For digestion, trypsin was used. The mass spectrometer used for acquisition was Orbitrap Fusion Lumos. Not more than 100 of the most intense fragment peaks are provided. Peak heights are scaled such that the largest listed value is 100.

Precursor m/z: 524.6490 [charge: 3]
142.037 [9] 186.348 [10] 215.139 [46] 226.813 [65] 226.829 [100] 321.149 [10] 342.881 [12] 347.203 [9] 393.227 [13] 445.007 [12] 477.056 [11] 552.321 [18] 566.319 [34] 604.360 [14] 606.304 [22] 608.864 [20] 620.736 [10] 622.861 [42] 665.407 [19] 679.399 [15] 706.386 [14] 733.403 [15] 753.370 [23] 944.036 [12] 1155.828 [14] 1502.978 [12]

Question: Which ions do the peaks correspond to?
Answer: {"215.139": "y(2)+", "604.360": "b(3)+", "733.403": "b(4)+", "566.319": "b(7)++", "622.861": "b(8)++", "679.399": "b(9)++"}

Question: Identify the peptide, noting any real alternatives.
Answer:
- [+304.2071]-IADEIRELLPV | 99%

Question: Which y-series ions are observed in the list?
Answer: y2.

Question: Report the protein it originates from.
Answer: Iron-sulfur cluster carrier protein (mrp, Q6MNU8), residues 256 to 266.

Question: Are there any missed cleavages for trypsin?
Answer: 1 missed, following R6.

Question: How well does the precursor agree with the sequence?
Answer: A theoretical m/z of 524.6491 puts the error at -0.2 ppm.